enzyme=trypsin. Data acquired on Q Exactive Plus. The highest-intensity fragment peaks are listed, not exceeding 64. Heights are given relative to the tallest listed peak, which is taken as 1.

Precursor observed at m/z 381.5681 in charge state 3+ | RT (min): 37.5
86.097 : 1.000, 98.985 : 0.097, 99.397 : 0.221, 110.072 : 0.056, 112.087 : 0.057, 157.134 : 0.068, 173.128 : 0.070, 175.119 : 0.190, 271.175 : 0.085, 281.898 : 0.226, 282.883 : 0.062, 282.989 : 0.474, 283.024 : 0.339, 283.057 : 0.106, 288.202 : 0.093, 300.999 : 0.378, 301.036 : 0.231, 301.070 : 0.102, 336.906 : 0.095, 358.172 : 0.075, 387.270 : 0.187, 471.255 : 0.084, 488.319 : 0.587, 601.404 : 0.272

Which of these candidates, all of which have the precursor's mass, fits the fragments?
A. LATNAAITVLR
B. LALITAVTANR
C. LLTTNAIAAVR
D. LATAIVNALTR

Candidate A.

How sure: 99%
Explained peaks: L/I immonium 86.097; R-NH3 immonium 112.087; a2 157.134; y1 175.119; y2-NH3 271.175; y2 288.202; int. ATNA 358.172; y3 387.270; b5 471.255; y4 488.319; y5 601.404